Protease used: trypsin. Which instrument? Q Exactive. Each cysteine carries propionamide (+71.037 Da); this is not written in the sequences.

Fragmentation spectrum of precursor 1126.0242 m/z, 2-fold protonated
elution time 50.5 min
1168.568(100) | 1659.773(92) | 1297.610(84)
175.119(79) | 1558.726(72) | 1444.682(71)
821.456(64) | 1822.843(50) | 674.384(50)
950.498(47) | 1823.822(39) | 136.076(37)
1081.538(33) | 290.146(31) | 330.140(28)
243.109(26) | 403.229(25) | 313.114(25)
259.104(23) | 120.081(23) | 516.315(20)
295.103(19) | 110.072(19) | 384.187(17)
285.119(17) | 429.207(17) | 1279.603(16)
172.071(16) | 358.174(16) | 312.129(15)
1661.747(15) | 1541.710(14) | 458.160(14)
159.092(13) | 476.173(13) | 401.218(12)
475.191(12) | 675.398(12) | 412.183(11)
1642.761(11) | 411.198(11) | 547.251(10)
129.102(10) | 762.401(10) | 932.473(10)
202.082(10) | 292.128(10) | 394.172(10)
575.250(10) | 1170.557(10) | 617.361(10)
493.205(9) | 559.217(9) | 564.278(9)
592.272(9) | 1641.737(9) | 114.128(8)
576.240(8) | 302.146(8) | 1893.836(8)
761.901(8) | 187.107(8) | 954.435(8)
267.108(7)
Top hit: VSNGAYTNFESMEFGTLIDR
P(correct): 0.99
Chemical formula: C98H147N25O34S | Precursor error: +3.4 ppm | Explained intensity: 77% | Bonds covered: 17 of 19 | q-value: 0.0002 | Order taken from the database: V1-S2, N3-G4
Peak labels: 175.119 is y1; 290.146 is y2; 403.229 is y3; 516.315 is y4; 617.361 is y5; 674.384 is y6; 821.456 is y7; 950.498 is y8; 1081.538 is y9; 1168.568 is y10; 1297.610 is y11; 1444.682 is y12; 1558.726 is y13; 1659.773 is y14; 1822.843 is y15; 187.107 is b2; 358.174 is b4; 429.207 is b5; 592.272 is b6; 954.435 is b9; 932.473 is y8-H2O; 1279.603 is y11-H2O; 1541.710 is y13-NH3; 1642.761 is y14-NH3; 411.198 is b5-H2O; 412.183 is b5-NH3; 575.250 is b6-NH3; 401.218 is a5; 564.278 is a6; 172.071 is int(NG); 202.082 is int(SN); 243.109 is int(NGA); 259.104 is int(SNG); 292.128 is int(GAY); 330.140 is int(SNGA); 120.081 is imm. F; 136.076 is imm. Y